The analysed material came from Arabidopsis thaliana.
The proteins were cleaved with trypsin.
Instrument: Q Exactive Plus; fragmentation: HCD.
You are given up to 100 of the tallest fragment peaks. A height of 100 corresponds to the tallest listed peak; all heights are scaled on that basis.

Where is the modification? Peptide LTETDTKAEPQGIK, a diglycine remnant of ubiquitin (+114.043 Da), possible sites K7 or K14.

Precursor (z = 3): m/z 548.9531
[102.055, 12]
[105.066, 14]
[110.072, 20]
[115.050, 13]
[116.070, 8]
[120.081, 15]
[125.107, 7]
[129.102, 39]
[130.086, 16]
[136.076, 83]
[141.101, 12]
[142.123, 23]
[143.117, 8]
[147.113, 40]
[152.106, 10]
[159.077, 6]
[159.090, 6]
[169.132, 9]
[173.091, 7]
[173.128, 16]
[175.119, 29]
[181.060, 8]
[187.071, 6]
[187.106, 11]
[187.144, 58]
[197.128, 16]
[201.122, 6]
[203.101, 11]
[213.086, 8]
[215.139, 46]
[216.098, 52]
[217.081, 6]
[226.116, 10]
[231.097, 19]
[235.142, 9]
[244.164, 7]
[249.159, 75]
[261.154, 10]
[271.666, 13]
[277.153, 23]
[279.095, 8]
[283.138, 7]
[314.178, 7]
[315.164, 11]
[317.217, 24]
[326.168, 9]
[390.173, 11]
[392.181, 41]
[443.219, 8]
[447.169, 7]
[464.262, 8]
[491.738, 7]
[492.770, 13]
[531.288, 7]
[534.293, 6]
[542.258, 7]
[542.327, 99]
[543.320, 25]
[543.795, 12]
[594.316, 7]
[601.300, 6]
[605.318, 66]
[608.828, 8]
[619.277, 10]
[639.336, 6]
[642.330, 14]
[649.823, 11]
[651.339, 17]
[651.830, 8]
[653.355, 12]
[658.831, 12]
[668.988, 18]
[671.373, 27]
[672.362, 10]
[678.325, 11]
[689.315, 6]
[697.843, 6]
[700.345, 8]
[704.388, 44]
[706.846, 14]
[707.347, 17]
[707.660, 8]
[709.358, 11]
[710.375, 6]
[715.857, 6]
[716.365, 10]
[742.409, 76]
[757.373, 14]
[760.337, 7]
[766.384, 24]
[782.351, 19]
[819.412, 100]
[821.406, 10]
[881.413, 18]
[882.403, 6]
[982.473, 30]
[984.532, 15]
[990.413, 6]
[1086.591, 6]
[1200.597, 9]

The modification lies on K7, hence LTETDTK[GG]AEPQGIK. Putting the modification on K7 matches y1 at 147.113, y5 at 542.327 and y7 at 742.409; putting it on K14 does not.

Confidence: 99%
Assignments: imm. E 102.055, y1-H2O 129.102, y1-NH3 130.086, y1 147.113, a2 187.144, b2-H2O 197.128, b2 215.139, y5++ 271.666, int. PQG 283.138, y3 317.217, b3-H2O 326.168, b7-H2O++ 443.219, int. TETD 447.169, y8++ 492.770, y9-H2O++ 534.293, y5 542.327, y11-H2O++ 642.330, y11++ 651.339, y6-H2O 653.355, y6 671.373, y12-H2O++ 706.846, y12-NH3++ 707.347, y12++ 715.857, y12++ 13C 716.365, y7 742.409, y13-H2O++ 757.373, y13++ 766.384, y8 984.532